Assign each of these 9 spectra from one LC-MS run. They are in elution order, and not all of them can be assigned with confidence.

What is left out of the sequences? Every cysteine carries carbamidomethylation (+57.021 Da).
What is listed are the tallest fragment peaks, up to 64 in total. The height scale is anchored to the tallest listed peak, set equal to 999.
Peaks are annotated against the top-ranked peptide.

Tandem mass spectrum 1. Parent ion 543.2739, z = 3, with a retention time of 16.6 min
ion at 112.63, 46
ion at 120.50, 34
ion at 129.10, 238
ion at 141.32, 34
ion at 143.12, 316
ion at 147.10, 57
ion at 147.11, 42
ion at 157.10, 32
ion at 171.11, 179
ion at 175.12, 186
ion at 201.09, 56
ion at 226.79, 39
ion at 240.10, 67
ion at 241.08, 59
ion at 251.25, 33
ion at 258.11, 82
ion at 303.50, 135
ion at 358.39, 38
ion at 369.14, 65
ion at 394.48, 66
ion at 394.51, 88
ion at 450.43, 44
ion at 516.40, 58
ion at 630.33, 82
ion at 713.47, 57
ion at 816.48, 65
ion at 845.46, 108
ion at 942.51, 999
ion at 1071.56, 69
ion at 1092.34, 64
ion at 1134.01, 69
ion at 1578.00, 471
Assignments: 175.12 [y1], 630.33 [y5], 845.46 [y7], 942.51 [y8], 1071.56 [y9], 171.11 [b2], 143.12 [a2], 201.09 [internal AE], 240.10 [internal EQ-H2O], 258.11 [internal EQ]
Likeliest peptide: VAEEQEPSKNNQVR - 0.90

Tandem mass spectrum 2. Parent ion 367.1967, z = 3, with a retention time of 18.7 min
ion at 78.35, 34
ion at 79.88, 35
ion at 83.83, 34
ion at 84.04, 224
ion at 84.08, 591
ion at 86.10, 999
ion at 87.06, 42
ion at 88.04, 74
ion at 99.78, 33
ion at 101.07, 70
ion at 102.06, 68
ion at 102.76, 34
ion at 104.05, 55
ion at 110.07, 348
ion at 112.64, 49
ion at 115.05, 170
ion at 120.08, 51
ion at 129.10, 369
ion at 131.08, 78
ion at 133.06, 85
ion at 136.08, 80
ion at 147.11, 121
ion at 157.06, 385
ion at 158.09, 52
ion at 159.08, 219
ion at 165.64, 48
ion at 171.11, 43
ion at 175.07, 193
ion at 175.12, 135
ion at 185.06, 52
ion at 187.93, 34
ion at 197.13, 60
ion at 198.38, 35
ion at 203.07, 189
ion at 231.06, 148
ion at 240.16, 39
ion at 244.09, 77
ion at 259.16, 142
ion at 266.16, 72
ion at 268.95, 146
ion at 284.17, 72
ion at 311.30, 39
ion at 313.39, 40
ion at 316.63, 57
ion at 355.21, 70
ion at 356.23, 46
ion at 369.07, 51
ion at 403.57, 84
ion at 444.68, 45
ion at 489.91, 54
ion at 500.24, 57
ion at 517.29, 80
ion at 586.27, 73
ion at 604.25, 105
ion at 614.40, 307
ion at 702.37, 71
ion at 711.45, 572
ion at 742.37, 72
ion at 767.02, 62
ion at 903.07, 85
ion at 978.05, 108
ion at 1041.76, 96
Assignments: 147.11 [y1], 614.40 [y5], 711.45 [y6], 356.23 [y6^2], 203.07 [b2], 129.10 [y1-H2O], 185.06 [b2-H2O], 175.07 [a2], 355.21 [internal PTR], 84.08 [immonium K-NH3], 86.10 [immonium L/I], 88.04 [immonium D]
Likeliest peptide: SDDAPTRPIK - 0.90

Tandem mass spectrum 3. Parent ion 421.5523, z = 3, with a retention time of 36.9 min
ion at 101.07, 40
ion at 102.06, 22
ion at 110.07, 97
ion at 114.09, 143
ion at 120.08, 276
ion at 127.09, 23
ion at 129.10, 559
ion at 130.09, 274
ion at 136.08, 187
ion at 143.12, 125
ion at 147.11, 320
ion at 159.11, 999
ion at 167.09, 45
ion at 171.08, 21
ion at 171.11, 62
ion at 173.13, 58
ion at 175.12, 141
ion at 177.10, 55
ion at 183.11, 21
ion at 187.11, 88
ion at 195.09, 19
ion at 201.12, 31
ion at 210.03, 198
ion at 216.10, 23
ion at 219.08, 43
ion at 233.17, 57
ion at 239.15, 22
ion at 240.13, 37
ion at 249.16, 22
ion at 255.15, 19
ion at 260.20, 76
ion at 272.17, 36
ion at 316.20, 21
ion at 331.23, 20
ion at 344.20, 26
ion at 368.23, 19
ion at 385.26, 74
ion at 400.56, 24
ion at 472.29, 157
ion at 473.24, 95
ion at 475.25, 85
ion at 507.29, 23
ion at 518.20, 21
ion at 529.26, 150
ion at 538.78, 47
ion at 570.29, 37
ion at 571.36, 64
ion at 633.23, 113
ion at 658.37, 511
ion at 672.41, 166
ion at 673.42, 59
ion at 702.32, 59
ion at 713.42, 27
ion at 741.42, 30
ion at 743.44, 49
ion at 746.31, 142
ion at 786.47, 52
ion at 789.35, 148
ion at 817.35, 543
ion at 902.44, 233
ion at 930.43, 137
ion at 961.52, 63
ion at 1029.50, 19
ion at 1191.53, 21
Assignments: 147.11 [y1], 260.20 [y2], 331.23 [y3], 961.52 [y8], 538.78 [y9^2], 187.11 [b2], 129.10 [y1-H2O], 130.09 [y1-NH3], 159.11 [a2], 518.20 [internal DMDR]
Likeliest peptide: SVDMDRDLALK - 0.99

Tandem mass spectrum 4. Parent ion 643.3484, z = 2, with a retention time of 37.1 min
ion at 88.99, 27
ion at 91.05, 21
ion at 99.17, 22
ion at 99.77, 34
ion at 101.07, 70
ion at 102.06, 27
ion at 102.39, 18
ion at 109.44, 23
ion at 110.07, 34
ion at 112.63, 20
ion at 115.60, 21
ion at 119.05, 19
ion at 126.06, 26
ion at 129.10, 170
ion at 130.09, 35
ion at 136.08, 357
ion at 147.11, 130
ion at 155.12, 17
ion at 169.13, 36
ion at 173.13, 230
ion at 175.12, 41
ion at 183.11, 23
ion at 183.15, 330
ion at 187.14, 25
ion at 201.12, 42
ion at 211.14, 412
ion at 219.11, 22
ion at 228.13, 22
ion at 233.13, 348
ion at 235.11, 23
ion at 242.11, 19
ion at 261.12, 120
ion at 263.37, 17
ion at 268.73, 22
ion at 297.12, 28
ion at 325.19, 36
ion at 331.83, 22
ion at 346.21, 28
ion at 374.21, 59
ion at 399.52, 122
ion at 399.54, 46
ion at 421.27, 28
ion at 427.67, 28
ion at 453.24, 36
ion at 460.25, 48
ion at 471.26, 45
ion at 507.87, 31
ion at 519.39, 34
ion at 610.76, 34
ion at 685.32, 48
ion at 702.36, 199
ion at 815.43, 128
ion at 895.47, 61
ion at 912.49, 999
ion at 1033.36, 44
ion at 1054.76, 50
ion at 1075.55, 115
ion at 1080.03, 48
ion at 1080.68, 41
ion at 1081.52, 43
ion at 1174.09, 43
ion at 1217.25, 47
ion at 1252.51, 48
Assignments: 147.11 [y1], 346.21 [y3], 460.25 [y4], 702.36 [y6], 815.43 [y7], 912.49 [y8], 1075.55 [y9], 211.14 [b2], 374.21 [b3], 471.26 [b4], 129.10 [y1-H2O], 130.09 [y1-NH3], 685.32 [y6-NH3], 895.47 [y8-NH3], 183.15 [a2], 228.13 [internal IN], 233.13 [internal PY-CO], 261.12 [internal PY], 325.19 [internal PIN], 453.24 [internal PINQ], 101.07 [immonium Q], 136.08 [immonium Y]
Likeliest peptide: LPYPINQNAQK - 0.99

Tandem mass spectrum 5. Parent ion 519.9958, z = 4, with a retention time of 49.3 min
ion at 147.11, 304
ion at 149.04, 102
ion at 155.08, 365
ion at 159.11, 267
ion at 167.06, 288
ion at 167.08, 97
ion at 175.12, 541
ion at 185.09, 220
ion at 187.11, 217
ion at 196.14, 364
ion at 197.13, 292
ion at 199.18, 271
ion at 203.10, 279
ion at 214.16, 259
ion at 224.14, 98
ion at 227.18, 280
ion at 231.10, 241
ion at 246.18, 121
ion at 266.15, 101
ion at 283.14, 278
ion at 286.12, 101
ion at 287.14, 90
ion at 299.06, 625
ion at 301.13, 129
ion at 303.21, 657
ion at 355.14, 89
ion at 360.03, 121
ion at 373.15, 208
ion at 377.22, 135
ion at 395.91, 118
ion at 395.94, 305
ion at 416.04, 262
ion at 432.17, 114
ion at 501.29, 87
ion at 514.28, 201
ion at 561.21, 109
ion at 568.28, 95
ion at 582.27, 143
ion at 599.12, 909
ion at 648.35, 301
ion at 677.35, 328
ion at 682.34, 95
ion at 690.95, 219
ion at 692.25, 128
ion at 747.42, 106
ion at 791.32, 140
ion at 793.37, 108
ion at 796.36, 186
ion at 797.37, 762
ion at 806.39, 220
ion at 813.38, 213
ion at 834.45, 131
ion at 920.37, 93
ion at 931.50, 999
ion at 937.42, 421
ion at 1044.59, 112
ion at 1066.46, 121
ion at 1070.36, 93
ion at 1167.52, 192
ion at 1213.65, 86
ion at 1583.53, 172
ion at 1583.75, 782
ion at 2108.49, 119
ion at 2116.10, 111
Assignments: 147.11 [y1], 246.18 [y2], 377.22 [y3], 514.28 [y4], 677.35 [y5], 806.39 [y6], 937.42 [y7], 1066.46 [y8], 1167.52 [y9], 793.37 [b7-H2O], 283.14 [a2]
Likeliest peptide: FYKPGMSVTEMEYHMVK - 0.99

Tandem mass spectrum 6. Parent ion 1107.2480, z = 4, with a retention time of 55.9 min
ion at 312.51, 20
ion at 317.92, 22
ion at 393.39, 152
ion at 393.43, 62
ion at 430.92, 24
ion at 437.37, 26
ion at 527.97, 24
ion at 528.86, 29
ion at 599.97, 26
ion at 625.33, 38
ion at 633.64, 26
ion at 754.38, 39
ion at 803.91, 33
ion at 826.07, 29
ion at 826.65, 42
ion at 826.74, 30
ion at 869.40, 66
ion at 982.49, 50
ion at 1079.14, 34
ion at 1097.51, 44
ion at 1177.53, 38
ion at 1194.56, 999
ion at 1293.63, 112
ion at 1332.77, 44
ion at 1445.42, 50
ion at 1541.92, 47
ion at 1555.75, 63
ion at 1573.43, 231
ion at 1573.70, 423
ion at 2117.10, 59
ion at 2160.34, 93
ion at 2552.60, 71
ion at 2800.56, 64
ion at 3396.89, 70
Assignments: 625.33 [y5], 754.38 [y6], 869.40 [y7], 982.49 [y8], 1097.51 [y9], 1194.56 [y10], 1293.63 [y11], 1177.53 [y10-NH3]
Likeliest peptide: ILTSTENNNNNFHTNTNSNLSNGMEANGEVPDLDESLYSR - 0.60

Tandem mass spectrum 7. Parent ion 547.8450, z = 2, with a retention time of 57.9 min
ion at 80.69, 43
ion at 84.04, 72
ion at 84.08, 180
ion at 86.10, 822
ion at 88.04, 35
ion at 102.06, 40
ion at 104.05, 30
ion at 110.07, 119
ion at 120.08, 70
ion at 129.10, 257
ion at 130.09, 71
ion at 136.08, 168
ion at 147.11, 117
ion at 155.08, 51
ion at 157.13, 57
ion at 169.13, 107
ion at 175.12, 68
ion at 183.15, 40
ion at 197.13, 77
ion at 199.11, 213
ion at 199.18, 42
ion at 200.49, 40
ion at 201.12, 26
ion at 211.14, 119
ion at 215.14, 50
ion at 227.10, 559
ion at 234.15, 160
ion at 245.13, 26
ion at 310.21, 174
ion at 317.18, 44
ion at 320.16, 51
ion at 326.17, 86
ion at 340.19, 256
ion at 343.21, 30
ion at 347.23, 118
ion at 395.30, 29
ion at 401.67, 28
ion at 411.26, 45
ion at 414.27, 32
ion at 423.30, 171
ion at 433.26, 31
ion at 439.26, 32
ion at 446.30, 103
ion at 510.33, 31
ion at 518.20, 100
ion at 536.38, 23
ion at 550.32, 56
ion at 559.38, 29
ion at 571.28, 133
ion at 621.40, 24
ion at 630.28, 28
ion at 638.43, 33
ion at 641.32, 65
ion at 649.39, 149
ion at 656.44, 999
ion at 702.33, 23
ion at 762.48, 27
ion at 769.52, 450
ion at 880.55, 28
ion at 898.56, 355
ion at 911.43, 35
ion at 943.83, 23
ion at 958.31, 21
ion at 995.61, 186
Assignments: 147.11 [y1], 234.15 [y2], 347.23 [y3], 446.30 [y4], 559.38 [y5], 656.44 [y6], 769.52 [y7], 898.56 [y8], 995.61 [y9], 197.13 [b2], 326.17 [b3], 439.26 [b4], 649.39 [b6], 129.10 [y1-H2O], 130.09 [y1-NH3], 638.43 [y6-H2O], 880.55 [y8-H2O], 169.13 [a2], 411.26 [a4], 183.15 [internal LP-CO], 199.11 [internal PE-CO], 201.12 [internal LS], 211.14 [internal LP], 227.10 [internal PE], 310.21 [internal PLV], 340.19 [internal PEL], 423.30 [internal LPLV], 510.33 [internal PLVLS], 550.32 [internal PELPL], 84.04 [immonium E-H2O], 84.08 [immonium K-NH3], 86.10 [immonium L/I], 102.06 [immonium E]
Likeliest peptide: VPELPLVLSK - 0.99

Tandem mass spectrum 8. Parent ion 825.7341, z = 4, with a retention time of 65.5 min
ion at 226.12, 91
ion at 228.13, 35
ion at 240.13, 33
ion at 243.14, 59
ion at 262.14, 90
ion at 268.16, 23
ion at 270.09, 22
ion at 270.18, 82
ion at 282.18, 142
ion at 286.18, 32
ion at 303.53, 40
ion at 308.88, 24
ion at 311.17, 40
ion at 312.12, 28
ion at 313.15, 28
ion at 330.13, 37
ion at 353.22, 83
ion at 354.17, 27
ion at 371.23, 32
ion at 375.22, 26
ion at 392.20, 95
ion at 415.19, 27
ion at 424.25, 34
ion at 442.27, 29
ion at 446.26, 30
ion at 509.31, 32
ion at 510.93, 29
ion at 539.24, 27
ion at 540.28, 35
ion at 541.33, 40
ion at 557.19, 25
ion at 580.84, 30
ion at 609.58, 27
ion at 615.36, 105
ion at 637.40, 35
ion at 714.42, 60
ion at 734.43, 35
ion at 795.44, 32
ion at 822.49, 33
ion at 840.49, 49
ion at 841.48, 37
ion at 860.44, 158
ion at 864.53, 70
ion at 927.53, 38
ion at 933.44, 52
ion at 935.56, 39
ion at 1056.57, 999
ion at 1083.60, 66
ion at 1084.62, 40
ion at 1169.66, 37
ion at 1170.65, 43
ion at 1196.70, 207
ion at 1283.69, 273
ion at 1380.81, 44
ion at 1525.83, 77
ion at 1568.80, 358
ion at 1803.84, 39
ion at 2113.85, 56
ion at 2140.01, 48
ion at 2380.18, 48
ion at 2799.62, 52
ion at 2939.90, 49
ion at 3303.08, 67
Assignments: 262.14 [y2], 375.22 [y3], 446.26 [y4], 860.44 [y8], 1056.57 [y10], 1169.66 [y11], 1283.69 [y12], 1525.83 [y14], 270.18 [b3], 371.23 [b4], 442.27 [b5], 541.33 [b6], 841.48 [b9], 1083.60 [b11], 1196.70 [b12], 1380.81 [b14], 353.22 [b4-H2O], 424.25 [b5-H2O], 822.49 [b17-H2O^2], 228.13 [internal IN], 240.13 [internal APA], 243.14 [internal NK], 268.16 [internal LTA-H2O], 282.18 [internal IAP], 286.18 [internal LTA], 415.19 [internal SNVN], 509.31 [internal PALIN], 540.28 [internal PVTNQ], 637.40 [internal PALINK]
Likeliest peptide: GVLTAVSNVNKIIAPALINKNIPVTNQAAIDK - 0.99

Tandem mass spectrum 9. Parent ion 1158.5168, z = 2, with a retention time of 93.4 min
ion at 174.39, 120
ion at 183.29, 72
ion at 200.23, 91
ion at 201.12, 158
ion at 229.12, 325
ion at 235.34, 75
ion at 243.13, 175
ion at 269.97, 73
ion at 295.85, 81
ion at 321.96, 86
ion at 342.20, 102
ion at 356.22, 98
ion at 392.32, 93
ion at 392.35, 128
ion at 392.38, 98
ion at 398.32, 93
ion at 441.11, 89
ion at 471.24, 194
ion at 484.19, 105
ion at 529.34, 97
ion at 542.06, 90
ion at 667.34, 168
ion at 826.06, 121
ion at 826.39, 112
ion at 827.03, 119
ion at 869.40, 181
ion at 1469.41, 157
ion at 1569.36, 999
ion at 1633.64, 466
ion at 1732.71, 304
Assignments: 667.34 [y5], 869.40 [y7], 1633.64 [y13], 1732.71 [y14], 229.12 [b2], 342.20 [b3], 471.24 [b4], 201.12 [a2], 356.22 [internal LLE]
Likeliest peptide: DLLELVEEDFDESDLDYTR - 0.90

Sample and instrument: The sample material stems from Schistosoma mansoni. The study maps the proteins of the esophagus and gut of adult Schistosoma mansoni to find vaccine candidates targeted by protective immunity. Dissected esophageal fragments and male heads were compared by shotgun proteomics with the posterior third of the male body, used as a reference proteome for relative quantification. Experimental condition: material: esophageal fragment; time: adult, 45 days after mouse infection. The proteins were cleaved with trypsin.